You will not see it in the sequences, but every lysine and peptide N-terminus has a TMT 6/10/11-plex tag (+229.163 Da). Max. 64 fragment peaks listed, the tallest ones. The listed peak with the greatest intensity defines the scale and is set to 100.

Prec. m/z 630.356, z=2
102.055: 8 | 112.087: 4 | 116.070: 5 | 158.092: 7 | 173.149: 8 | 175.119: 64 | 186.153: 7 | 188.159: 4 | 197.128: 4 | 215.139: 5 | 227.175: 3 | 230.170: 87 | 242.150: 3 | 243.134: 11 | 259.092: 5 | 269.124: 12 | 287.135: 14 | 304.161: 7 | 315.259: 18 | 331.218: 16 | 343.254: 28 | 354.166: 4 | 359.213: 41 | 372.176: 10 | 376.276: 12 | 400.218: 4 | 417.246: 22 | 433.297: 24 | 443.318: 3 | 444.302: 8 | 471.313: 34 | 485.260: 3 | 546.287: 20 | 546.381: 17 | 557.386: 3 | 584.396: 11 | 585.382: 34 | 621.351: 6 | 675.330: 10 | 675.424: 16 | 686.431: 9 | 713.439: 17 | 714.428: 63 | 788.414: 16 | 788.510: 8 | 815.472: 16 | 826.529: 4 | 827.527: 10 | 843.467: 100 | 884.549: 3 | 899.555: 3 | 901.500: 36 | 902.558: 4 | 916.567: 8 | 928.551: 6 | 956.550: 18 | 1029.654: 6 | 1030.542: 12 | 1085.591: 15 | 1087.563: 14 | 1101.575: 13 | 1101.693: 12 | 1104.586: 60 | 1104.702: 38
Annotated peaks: y1 +R = 175.119 | y2 +E = 304.161 | y3 +I = 417.246 | y4 +E = 546.287 | y5 +E = 675.330 | y6 +L = 788.414 | y7 +L = 901.500 | b1 +E = 359.213 | b3 +LL = 585.382 | b4 +E = 714.428 | b5 +E = 843.467 | b6 +I = 956.550 | b7 +E = 1085.591 | y1-17 = 158.092 | y2-17 = 287.135 | y3-17 = 400.218 | a1 = 331.218 | a2 = 444.302 | a3 = 557.386 | a4 = 686.431 | a5 = 815.472 | a6 = 928.551 | parent-18(2+) = 621.351 | internal LE-28 = 215.139 | internal LL = 227.175 | internal LE = 243.134 | internal EE = 259.092 | internal LEE-18 = 354.166 | internal LEE = 372.176 | internal LLEE = 485.260 | imm. E = 102.055 | imm. R-17 = 112.087 | cleaved tag = 230.170
What it could be:
- ELLEEIER: 99%
Modified residues: only the fixed ones | Molecular formula: C52[13C]4H95N12[15N]O19 | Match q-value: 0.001 | Organism: Canis lupus

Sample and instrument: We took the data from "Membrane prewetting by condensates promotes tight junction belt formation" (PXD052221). Organism of origin: Canis lupus familiaris. Experimental condition: strain: MDCK-II. Proteolysis was carried out with trypsin. The peptides were measured on Orbitrap Fusion Lumos.